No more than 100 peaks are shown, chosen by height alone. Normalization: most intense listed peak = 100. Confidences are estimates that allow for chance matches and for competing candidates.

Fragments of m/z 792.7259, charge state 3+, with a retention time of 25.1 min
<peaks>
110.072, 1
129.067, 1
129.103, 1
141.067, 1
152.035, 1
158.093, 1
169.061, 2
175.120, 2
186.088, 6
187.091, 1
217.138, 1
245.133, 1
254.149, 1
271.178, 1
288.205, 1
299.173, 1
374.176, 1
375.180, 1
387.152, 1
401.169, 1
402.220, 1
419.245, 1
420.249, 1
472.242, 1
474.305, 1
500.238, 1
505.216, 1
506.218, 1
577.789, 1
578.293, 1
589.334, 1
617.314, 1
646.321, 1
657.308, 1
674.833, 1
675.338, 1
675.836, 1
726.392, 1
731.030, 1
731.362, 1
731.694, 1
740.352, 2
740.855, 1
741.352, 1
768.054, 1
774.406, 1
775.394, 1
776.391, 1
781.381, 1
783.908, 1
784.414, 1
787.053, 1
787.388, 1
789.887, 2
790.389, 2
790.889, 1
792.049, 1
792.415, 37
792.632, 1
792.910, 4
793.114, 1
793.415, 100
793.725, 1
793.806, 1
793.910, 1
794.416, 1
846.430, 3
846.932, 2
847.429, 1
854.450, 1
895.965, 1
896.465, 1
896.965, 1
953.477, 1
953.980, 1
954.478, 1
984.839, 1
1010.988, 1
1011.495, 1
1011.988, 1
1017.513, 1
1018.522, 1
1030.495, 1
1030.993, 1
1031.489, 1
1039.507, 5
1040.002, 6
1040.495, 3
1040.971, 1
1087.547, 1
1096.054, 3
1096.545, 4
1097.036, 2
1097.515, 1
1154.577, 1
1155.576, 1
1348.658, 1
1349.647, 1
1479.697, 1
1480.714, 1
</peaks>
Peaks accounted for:
175.120	y1
288.205	y2
474.305	y4
589.334	y5
726.392	y6
854.450	y7
1017.513	y8
1154.577	y9
577.789	y9++
646.321	y10++
1348.658	y11
674.833	y11++
1479.697	y12
740.352	y12++
789.887	y13++
846.430	y14++
895.965	y15++
953.477	y16++
1010.988	y17++
1039.507	y18++
1096.054	y19++
731.030	y19+++
186.088	b2
299.173	b3
1030.495	y18-H2O++
1030.993	y18-NH3++
169.061	b2-NH3
781.381	b8-NH3
158.093	a2
271.178	a3
787.053	precursor-NH3+++
387.152	internal-GDDV
401.169	internal-LGDD
110.072	Imm-H
187.091	b2 isotope
578.293	y9++ isotope
675.338	y11++ isotope
675.836	y11++ 2nd isotope
731.362	y19+++ isotope
731.694	y19+++ 2nd isotope
740.855	y12++ isotope
741.352	y12++ 2nd isotope
787.388	precursor-NH3+++ isotope
790.389	y13++ isotope
790.889	y13++ 2nd isotope
846.932	y14++ isotope
847.429	y14++ 2nd isotope
896.465	y15++ isotope
896.965	y15++ 2nd isotope
953.980	y16++ isotope
954.478	y16++ 2nd isotope
1011.495	y17++ isotope
1011.988	y17++ 2nd isotope
1018.522	y8 isotope
1031.489	y18-NH3++ isotope
1040.002	y18++ isotope
1040.495	y18++ 2nd isotope
1155.576	y9 isotope
Rank 1: GQLGDDVLVMGHHYQHDSVIR (prob. 0.99)
Molecular formula: C102H158N32O32S | Mass error: +5.0 ppm | Matched intensity: 29% | Bond coverage: 18 of 20 | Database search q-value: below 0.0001 | From protein: quinolinate synthase (nadA, Q72B30) | Taxon: Nitratidesulfovibrio vulgaris | Observed mass: 2375.156 Da

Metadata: The study covers Nitratidesulfovibrio vulgaris str. Hildenborough and Methanococcus maripaludis S2. Conditions of this sample: material: whole cells; medium: CCMA medium, anaerobic, 37 °C; time: stationary phase. Protease for the digest: trypsin. Fragmentation by HCD; spectra measured on Orbitrap Exploris 480.